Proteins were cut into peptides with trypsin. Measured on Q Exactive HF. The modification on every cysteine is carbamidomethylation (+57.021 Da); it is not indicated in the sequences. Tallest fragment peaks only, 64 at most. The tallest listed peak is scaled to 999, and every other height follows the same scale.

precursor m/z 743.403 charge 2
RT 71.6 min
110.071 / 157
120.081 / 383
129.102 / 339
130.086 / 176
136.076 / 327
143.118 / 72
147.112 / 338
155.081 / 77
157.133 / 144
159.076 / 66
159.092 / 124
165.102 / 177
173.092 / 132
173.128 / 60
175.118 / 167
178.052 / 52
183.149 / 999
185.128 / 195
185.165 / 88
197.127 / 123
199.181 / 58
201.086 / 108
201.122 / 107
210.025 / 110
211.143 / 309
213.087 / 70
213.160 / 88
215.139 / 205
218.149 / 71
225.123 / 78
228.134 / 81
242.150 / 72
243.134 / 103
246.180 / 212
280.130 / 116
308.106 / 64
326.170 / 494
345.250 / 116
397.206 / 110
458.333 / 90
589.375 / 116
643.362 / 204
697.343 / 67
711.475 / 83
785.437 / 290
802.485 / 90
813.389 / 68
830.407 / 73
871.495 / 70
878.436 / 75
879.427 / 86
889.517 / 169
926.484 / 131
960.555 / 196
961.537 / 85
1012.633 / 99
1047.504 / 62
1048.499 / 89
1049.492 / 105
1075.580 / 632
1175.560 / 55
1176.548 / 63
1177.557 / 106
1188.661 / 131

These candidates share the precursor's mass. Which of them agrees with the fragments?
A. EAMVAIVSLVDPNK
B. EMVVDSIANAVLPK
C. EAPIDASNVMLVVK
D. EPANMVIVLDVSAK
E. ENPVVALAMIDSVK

C fits best.

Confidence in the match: 99%
Peak annotations: y10 at 1075.580; int PID at 326.170; y1-H2O at 129.102; y1 at 147.112; y2 at 246.180; y12 2+ at 643.362; y9 at 960.555; y1-NH3 at 130.086; y8 at 889.517; a2 at 173.092; y11 at 1188.661; y5 at 589.375; y3 at 345.250; b3-H2O at 280.130; int APID at 397.206; b2 at 201.086; y4 at 458.333; y7 at 802.485; b9-H2O at 879.427